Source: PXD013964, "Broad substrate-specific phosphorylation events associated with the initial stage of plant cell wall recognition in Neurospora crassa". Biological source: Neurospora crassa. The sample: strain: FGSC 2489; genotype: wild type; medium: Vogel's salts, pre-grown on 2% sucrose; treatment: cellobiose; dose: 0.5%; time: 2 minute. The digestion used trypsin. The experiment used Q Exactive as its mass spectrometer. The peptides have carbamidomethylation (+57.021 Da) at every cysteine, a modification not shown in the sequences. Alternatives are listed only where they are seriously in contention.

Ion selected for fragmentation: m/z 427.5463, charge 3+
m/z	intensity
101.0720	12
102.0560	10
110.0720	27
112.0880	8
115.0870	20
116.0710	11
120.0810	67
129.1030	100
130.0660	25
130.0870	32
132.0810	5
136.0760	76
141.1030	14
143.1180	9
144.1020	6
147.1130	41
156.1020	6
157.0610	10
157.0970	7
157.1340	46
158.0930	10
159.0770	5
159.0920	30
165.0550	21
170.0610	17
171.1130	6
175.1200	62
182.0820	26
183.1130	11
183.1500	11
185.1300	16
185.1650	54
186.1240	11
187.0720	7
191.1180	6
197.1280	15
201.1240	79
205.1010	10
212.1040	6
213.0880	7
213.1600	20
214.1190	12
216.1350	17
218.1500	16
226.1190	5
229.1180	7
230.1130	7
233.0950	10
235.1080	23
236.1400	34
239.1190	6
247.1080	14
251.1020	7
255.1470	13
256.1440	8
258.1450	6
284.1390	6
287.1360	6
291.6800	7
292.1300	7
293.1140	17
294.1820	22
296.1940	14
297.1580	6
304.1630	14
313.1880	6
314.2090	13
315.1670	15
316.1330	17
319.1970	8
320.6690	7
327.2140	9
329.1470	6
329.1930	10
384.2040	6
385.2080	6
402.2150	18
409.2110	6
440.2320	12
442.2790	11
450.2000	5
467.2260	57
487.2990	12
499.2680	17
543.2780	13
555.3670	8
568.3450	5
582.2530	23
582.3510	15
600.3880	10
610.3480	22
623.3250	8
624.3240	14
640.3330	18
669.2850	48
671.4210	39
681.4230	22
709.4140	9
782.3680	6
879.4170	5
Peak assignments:
mz,ion
175.1200,y1 +R
304.1630,y2 +E
467.2260,y3 +Y
582.2530,y4 +D
669.2850,y5 +S
782.3680,y6 +L
879.4170,y7 +P
216.1350,b2 +SK
402.2150,b3 +W
499.2680,b4 +P
158.0930,y1-17
287.1360,y2-17
450.2000,y3-17
384.2040,b3-18
102.0560,E immonium
112.0880,R-17 immonium
136.0760,Y immonium
159.0920,W immonium
Rank 1: SKWPLSDYER (confident)
Modifications: none
Chemical formula: C58H85N15O18
Monoisotopic mass: 1279.6197 Da
Precursor mass error: -2.1 ppm
Share of listed intensity explained: 24%
Bond coverage: 8 of 9
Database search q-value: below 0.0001
From protein: Acetolactate synthase (NCU07982, V5INN6)
Residues: 455-464
Taxon: Neurospora crassa
Residues whose order the peaks leave open: S1-K2